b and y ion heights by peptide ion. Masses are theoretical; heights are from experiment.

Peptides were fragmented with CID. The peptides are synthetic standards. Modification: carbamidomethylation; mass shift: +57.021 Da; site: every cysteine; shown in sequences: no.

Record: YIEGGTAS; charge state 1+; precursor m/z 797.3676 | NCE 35
peak_mz=277.155, relInt=4, id=b_2
peak_mz=392.178, relInt=12, id=y_5
peak_mz=406.197, relInt=6, id=b_3
peak_mz=463.219, relInt=6, id=b_4
peak_mz=520.240, relInt=12, id=b_5
peak_mz=521.220, relInt=40, id=y_6
peak_mz=621.288, relInt=44, id=b_6
peak_mz=634.304, relInt=4, id=y_7
peak_mz=692.325, relInt=100, id=b_7

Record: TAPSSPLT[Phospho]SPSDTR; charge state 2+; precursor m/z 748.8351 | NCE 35
peak_mz=276.167, relInt=4, id=y_2
peak_mz=527.234, relInt=1, id=y_9 2+
peak_mz=570.750, relInt=2, id=y_10 2+
peak_mz=575.278, relInt=5, id=y_5
peak_mz=614.266, relInt=20, id=y_11 2+
peak_mz=654.346, relInt=13, id=b_7
peak_mz=662.793, relInt=100, id=y_12 2+
peak_mz=698.311, relInt=2, id=y_13 2+
peak_mz=922.392, relInt=1, id=b_9
peak_mz=1053.461, relInt=7, id=y_9
peak_mz=1140.493, relInt=2, id=y_10
peak_mz=1221.504, relInt=3, id=b_12

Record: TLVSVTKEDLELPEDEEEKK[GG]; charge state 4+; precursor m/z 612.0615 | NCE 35
peak_mz=215.139, relInt=5, id=b_2
peak_mz=314.207, relInt=2, id=b_3
peak_mz=373.172, relInt=2, id=y_8 3+
peak_mz=410.866, relInt=1, id=y_9 3+
peak_mz=518.293, relInt=2, id=y_3
peak_mz=529.918, relInt=1, id=y_12 3+
peak_mz=543.806, relInt=1, id=b_10 2+
peak_mz=559.254, relInt=40, id=y_8 2+
peak_mz=647.336, relInt=2, id=y_4
peak_mz=649.313, relInt=2, id=y_15 3+
peak_mz=664.869, relInt=3, id=b_12 2+
peak_mz=680.317, relInt=5, id=y_10 2+
peak_mz=682.336, relInt=4, id=y_16 3+
peak_mz=711.346, relInt=33, id=y_17 3+
peak_mz=744.369, relInt=100, id=y_18 3+
peak_mz=777.917, relInt=5, id=b_14 2+
peak_mz=782.064, relInt=1, id=y_19 3+
peak_mz=891.405, relInt=1, id=y_6
peak_mz=973.520, relInt=1, id=b_9
peak_mz=1116.050, relInt=1, id=y_18 2+
peak_mz=1117.501, relInt=2, id=y_8
peak_mz=1215.647, relInt=1, id=b_11

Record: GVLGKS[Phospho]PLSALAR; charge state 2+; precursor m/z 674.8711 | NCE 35
peak_mz=246.156, relInt=4, id=y_2
peak_mz=270.181, relInt=6, id=b_3
peak_mz=311.652, relInt=2, id=b_6 2+
peak_mz=327.203, relInt=13, id=b_4
peak_mz=359.240, relInt=6, id=y_3
peak_mz=360.178, relInt=2, id=b_7 2+
peak_mz=416.720, relInt=3, id=b_8 2+
peak_mz=430.277, relInt=18, id=y_4
peak_mz=447.726, relInt=4, id=y_8 2+
peak_mz=455.298, relInt=20, id=b_5
peak_mz=460.236, relInt=2, id=b_9 2+
peak_mz=495.755, relInt=2, id=b_10 2+
peak_mz=511.773, relInt=12, id=y_9 2+
peak_mz=517.309, relInt=26, id=y_5
peak_mz=540.284, relInt=29, id=y_10 2+
peak_mz=552.297, relInt=7, id=b_11 2+
peak_mz=587.815, relInt=9, id=b_12 2+
peak_mz=596.826, relInt=46, id=y_11 2+
peak_mz=622.296, relInt=13, id=b_6
peak_mz=630.393, relInt=20, id=y_6
peak_mz=646.360, relInt=73, id=y_12 2+
peak_mz=719.349, relInt=3, id=b_7
peak_mz=727.446, relInt=100, id=y_7
peak_mz=832.433, relInt=4, id=b_8
peak_mz=894.444, relInt=28, id=y_8
peak_mz=919.465, relInt=4, id=b_9
peak_mz=990.502, relInt=2, id=b_10
peak_mz=1022.539, relInt=4, id=y_9
peak_mz=1079.561, relInt=12, id=y_10
peak_mz=1103.586, relInt=4, id=b_11
peak_mz=1174.623, relInt=4, id=b_12
peak_mz=1192.645, relInt=2, id=y_11

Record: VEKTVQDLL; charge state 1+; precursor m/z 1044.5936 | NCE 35
peak_mz=357.213, relInt=5, id=b_3
peak_mz=458.261, relInt=6, id=b_4
peak_mz=488.271, relInt=4, id=y_4
peak_mz=557.329, relInt=18, id=b_5
peak_mz=685.388, relInt=41, id=b_6
peak_mz=800.415, relInt=35, id=b_7
peak_mz=816.483, relInt=26, id=y_7
peak_mz=913.499, relInt=100, id=b_8
peak_mz=945.525, relInt=3, id=y_8

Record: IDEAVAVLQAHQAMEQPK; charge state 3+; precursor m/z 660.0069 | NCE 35
peak_mz=229.118, relInt=6, id=b_2
peak_mz=244.166, relInt=1, id=y_2
peak_mz=358.161, relInt=3, id=b_3
peak_mz=372.224, relInt=2, id=y_3
peak_mz=416.205, relInt=1, id=y_7 2+
peak_mz=429.198, relInt=6, id=b_4
peak_mz=484.735, relInt=3, id=y_8 2+
peak_mz=501.267, relInt=2, id=y_4
peak_mz=520.253, relInt=8, id=y_9 2+
peak_mz=528.266, relInt=14, id=b_5
peak_mz=574.309, relInt=2, id=b_11 2+
peak_mz=584.282, relInt=18, id=y_10 2+
peak_mz=599.304, relInt=10, id=b_6
peak_mz=632.307, relInt=8, id=y_5
peak_mz=638.338, relInt=9, id=b_12 2+
peak_mz=640.824, relInt=25, id=y_11 2+
peak_mz=690.359, relInt=31, id=y_12 2+
peak_mz=698.372, relInt=7, id=b_7
peak_mz=703.344, relInt=4, id=y_6
peak_mz=725.877, relInt=100, id=y_13 2+
peak_mz=775.411, relInt=44, id=y_14 2+
peak_mz=803.898, relInt=7, id=b_15 2+
peak_mz=811.456, relInt=33, id=b_8
peak_mz=831.403, relInt=4, id=y_7
peak_mz=867.928, relInt=2, id=b_16 2+
peak_mz=875.451, relInt=57, id=y_16 2+
peak_mz=916.454, relInt=4, id=b_17 2+
peak_mz=932.965, relInt=27, id=y_17 2+
peak_mz=939.515, relInt=2, id=b_9

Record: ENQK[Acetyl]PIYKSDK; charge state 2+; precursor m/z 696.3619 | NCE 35
peak_mz=244.093, relInt=1, id=b_2
peak_mz=262.140, relInt=2, id=y_2
peak_mz=349.172, relInt=10, id=y_3
peak_mz=372.151, relInt=3, id=b_3
peak_mz=477.267, relInt=10, id=y_4
peak_mz=510.790, relInt=2, id=y_8 2+
peak_mz=542.257, relInt=10, id=b_4
peak_mz=565.796, relInt=15, id=b_9 2+
peak_mz=574.819, relInt=4, id=y_9 2+
peak_mz=623.309, relInt=4, id=b_10 2+
peak_mz=631.841, relInt=12, id=y_10 2+
peak_mz=640.330, relInt=17, id=y_5
peak_mz=752.394, relInt=3, id=b_6
peak_mz=753.414, relInt=3, id=y_6
peak_mz=850.467, relInt=100, id=y_7
peak_mz=915.457, relInt=4, id=b_7
peak_mz=1020.572, relInt=15, id=y_8
peak_mz=1043.552, relInt=1, id=b_8
peak_mz=1130.584, relInt=2, id=b_9
peak_mz=1148.631, relInt=2, id=y_9
peak_mz=1245.611, relInt=6, id=b_10

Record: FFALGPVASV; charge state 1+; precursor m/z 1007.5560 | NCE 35
peak_mz=366.181, relInt=2, id=b_3
peak_mz=472.277, relInt=22, id=y_5
peak_mz=479.265, relInt=2, id=b_4
peak_mz=529.298, relInt=30, id=y_6
peak_mz=536.287, relInt=3, id=b_5
peak_mz=633.340, relInt=2, id=b_6
peak_mz=642.382, relInt=28, id=y_7
peak_mz=713.419, relInt=20, id=y_8
peak_mz=732.408, relInt=24, id=b_7
peak_mz=803.445, relInt=100, id=b_8
peak_mz=860.488, relInt=4, id=y_9
peak_mz=890.477, relInt=62, id=b_9

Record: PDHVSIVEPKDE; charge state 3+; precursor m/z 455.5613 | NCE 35
peak_mz=148.060, relInt=2, id=y_1
peak_mz=213.087, relInt=2, id=b_2
peak_mz=244.621, relInt=13, id=y_4 2+
peak_mz=263.087, relInt=1, id=y_2
peak_mz=268.627, relInt=7, id=b_5 2+
peak_mz=309.142, relInt=3, id=y_5 2+
peak_mz=325.169, relInt=11, id=b_6 2+
peak_mz=350.146, relInt=6, id=b_3
peak_mz=358.677, relInt=22, id=y_6 2+
peak_mz=374.703, relInt=23, id=b_7 2+
peak_mz=391.182, relInt=5, id=y_3
peak_mz=415.219, relInt=12, id=y_7 2+
peak_mz=439.224, relInt=55, id=b_8 2+
peak_mz=449.214, relInt=6, id=b_4
peak_mz=487.751, relInt=2, id=b_9 2+
peak_mz=488.235, relInt=100, id=y_4
peak_mz=508.269, relInt=3, id=y_9 2+
peak_mz=536.246, relInt=16, id=b_5
peak_mz=551.798, relInt=5, id=b_10 2+
peak_mz=576.798, relInt=1, id=y_10 2+
peak_mz=609.312, relInt=8, id=b_11 2+
peak_mz=617.278, relInt=43, id=y_5
peak_mz=634.312, relInt=2, id=y_11 2+
peak_mz=649.330, relInt=35, id=b_6
peak_mz=716.346, relInt=24, id=y_6
peak_mz=748.399, relInt=12, id=b_7
peak_mz=829.430, relInt=2, id=y_7
peak_mz=877.441, relInt=4, id=b_8

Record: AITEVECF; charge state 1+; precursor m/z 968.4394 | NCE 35
peak_mz=286.176, relInt=2, id=b_3
peak_mz=326.117, relInt=12, id=y_2
peak_mz=415.219, relInt=13, id=b_4
peak_mz=455.159, relInt=17, id=y_3
peak_mz=514.287, relInt=42, id=b_5
peak_mz=554.228, relInt=17, id=y_4
peak_mz=643.330, relInt=73, id=b_6
peak_mz=683.271, relInt=10, id=y_5
peak_mz=784.318, relInt=41, id=y_6
peak_mz=803.360, relInt=100, id=b_7

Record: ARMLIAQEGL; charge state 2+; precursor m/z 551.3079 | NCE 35
peak_mz=189.123, relInt=9, id=y_2
peak_mz=228.146, relInt=4, id=b_2
peak_mz=318.166, relInt=16, id=y_3
peak_mz=328.699, relInt=5, id=b_6 2+
peak_mz=359.186, relInt=1, id=b_3
peak_mz=392.729, relInt=4, id=b_7 2+
peak_mz=446.225, relInt=20, id=y_4
peak_mz=457.250, relInt=20, id=b_8 2+
peak_mz=472.270, relInt=25, id=b_4
peak_mz=485.761, relInt=52, id=b_9 2+
peak_mz=517.262, relInt=68, id=y_5
peak_mz=585.354, relInt=100, id=b_5
peak_mz=630.346, relInt=13, id=y_6
peak_mz=656.391, relInt=36, id=b_6
peak_mz=743.430, relInt=2, id=y_7
peak_mz=784.450, relInt=46, id=b_7
peak_mz=874.470, relInt=7, id=y_8
peak_mz=913.492, relInt=32, id=b_8
peak_mz=970.514, relInt=10, id=b_9